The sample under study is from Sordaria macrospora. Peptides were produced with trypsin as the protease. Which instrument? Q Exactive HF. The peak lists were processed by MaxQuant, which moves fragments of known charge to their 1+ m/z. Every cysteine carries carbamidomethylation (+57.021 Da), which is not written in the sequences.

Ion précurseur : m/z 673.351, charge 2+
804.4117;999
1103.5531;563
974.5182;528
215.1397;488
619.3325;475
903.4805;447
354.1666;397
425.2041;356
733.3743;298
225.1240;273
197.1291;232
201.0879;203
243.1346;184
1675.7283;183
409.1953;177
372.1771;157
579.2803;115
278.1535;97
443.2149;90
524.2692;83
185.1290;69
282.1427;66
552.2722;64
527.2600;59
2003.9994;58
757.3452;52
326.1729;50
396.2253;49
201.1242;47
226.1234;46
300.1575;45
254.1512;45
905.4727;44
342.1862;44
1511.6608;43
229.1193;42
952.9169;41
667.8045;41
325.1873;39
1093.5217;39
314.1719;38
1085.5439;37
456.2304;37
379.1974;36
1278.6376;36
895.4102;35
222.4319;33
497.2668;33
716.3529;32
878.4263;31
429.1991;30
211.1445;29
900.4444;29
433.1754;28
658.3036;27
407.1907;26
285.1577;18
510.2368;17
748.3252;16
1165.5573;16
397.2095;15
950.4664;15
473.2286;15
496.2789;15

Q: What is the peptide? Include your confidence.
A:
1. ELEAVANPIMMK (prob. 0.90)

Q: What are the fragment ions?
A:
y7: 804.41
y10: 1103.55
y9: 974.52
a2: 215.14
y5: 619.33
y8: 903.48
b3-H2O: 354.17
b4-H2O: 425.20
y6: 733.37
b2-H2O: 225.12
internal EA: 201.09
b2: 243.13
y3: 409.20
b3: 372.18
y2: 278.15
b4: 443.21
b5-H2O: 524.27
internal EAV-H2O: 282.14
internal ANPI: 396.23
internal EAV: 300.16
internal PIM: 342.19
internal NPI: 325.19
internal LEA: 314.17
y10-H2O: 1085.54
internal NPIM: 456.23
y6-NH3: 716.35
internal PI: 211.14
internal VAN: 285.16
internal PIMM: 473.23

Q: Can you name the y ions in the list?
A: y2, y3, y5, y6, y7, y8, y9 and y10.